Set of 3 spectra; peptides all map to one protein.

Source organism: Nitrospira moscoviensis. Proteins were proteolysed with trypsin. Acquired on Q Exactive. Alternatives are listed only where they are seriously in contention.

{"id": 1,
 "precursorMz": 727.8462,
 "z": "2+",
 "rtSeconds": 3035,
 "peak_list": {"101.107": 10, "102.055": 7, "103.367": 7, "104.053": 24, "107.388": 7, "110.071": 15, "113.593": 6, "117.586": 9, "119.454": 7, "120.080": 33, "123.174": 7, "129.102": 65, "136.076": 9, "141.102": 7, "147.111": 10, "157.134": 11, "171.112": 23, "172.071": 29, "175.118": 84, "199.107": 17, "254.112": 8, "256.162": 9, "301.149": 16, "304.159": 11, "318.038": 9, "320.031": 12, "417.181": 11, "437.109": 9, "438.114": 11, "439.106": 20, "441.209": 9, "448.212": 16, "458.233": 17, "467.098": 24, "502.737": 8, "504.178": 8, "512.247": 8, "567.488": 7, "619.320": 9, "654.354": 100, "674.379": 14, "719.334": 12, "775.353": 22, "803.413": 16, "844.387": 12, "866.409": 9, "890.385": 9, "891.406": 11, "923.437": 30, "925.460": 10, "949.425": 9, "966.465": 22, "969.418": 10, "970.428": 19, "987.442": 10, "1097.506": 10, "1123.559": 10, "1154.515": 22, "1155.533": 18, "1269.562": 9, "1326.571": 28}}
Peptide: KGDGMYELISGER [secure]
Identified fragments:
y(1): 175.118
y(2): 304.159
y(4): 448.212
y(6): 674.379
y(7): 803.413
y(11): 1269.562
b(3): 301.149
a(1): 101.107
p-NH3^2: 719.334
imm. E: 102.055
imm. M: 104.053
imm. Y: 136.076

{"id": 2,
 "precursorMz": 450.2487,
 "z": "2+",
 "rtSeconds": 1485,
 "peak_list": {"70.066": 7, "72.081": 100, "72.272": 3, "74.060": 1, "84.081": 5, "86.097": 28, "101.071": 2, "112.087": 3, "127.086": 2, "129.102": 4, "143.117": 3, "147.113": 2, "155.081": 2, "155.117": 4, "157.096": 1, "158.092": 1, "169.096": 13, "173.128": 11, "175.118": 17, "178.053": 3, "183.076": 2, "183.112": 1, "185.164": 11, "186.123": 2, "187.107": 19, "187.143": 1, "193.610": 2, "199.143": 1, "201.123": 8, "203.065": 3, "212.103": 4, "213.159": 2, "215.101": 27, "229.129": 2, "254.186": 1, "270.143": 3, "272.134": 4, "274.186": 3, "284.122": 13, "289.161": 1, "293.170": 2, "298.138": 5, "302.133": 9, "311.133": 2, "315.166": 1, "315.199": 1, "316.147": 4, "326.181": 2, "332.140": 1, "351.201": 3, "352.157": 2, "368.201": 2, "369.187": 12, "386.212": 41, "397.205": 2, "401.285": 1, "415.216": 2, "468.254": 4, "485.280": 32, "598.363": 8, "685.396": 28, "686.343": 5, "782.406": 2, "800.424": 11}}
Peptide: VDSIVPNR [secure]
Identified fragments:
y(1): 175.118
y(2): 289.161
y(3): 386.212
y(4): 485.280
y(5): 598.363
y(6): 685.396
y(7): 800.424
b(2): 215.101
b(3): 302.133
b(4): 415.216
y(1)-NH3: 158.092
y(2)-NH3: 272.134
y(3)-H2O: 368.201
y(3)-NH3: 369.187
y(4)-NH3: 468.254
y(7)-H2O: 782.406
b(3)-H2O: 284.122
b(4)-H2O: 397.205
a(2): 187.107
SI-CO internal: 173.128
SI-H2O internal: 183.112
IV-CO internal: 185.164
SI internal: 201.123
DS internal: 203.065
PN internal: 212.103
IV internal: 213.159
DSI-H2O internal: 298.138
DSI internal: 316.147
imm. P: 70.066
imm. V: 72.081
imm. L/I: 86.097
imm. R-NH3: 112.087

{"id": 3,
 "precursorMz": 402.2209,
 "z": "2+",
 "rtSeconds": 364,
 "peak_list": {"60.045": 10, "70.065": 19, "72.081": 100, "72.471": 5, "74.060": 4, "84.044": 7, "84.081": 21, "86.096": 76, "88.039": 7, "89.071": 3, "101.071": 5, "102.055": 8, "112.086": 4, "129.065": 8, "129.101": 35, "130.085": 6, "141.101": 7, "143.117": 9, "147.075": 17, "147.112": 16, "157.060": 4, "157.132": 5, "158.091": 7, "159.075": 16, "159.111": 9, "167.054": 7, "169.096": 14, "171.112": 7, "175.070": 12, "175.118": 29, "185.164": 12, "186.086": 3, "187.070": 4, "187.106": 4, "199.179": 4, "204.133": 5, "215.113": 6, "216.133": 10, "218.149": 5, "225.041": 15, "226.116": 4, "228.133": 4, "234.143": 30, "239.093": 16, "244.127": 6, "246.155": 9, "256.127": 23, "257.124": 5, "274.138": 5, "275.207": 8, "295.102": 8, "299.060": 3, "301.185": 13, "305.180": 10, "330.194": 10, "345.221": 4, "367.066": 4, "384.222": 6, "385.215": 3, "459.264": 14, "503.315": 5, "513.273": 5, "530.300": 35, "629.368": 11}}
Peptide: SSVANAVR [secure]
Identified fragments:
y(1): 175.118
y(3): 345.221
y(4): 459.264
y(5): 530.300
y(6): 629.368
b(2): 175.070
b(3): 274.138
y(1)-NH3: 158.091
y(5)-NH3: 513.273
b(2)-H2O: 157.060
b(3)-H2O: 256.127
a(1): 60.045
a(2): 147.075
ANA internal: 257.124
imm. V: 72.081
imm. R-NH3: 112.086

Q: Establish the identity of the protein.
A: Chromosomal partitioning protein ParB (parB, A0A0K2G720).

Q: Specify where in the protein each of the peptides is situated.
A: VDSIVPNR (33-40), KGDGMYELISGER (73-85), SSVANAVR (156-163).

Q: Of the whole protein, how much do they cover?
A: Of the 282 residues in the protein, the peptides cover 29, or 10%.